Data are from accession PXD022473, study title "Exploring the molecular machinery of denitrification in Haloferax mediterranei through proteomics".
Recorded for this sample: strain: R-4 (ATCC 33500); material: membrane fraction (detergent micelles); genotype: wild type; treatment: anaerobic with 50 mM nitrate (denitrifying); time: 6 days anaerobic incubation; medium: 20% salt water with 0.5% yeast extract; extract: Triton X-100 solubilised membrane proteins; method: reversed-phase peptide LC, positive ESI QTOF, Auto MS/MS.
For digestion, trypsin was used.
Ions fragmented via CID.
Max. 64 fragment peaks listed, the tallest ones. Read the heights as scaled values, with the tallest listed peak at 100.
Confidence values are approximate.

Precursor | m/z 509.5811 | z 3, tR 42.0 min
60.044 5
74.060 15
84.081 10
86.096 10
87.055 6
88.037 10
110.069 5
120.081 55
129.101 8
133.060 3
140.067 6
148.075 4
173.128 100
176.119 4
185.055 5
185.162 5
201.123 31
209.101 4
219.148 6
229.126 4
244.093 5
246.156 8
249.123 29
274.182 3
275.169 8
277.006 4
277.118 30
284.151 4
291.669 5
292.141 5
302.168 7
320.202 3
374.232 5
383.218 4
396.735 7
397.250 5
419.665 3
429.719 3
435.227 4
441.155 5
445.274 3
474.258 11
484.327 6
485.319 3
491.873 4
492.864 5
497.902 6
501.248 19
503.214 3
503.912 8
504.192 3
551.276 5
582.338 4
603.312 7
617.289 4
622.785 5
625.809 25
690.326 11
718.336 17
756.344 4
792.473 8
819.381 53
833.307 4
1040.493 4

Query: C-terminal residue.
Lysine, K.

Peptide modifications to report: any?
No, nothing to report.

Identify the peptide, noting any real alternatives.
FEDDGGNPIHAVAGK
P(correct): 0.99

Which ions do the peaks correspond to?
74.060 = y(1)^2; 84.081 = Imm-K-17; 86.096 = Imm-L/I; 87.055 = Imm-N; 110.069 = Imm-H; 120.081 = Imm-F; 129.101 = y(1)-18; 249.123 = a(2); 275.169 = y(3); 277.118 = b(2); 291.669 = y(6)^2; 374.232 = y(4); 396.735 = y(8)^2; 445.274 = y(5); 503.912 = precursor-17^3; 582.338 = y(6); 617.289 = y(13)-17^2; 625.809 = y(13)^2; 690.326 = y(14)^2; 792.473 = y(8)

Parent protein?
HIT family hydrolase (hit, I3R165), residues 106 to 120.

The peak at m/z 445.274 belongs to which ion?
That peak, m/z 445.274, is y(5): the last 5 residues (AVAGK), charge 1+.

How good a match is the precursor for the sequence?
That is an error of +3.5 ppm, since the calculated m/z is 509.5793.

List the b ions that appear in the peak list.
b2.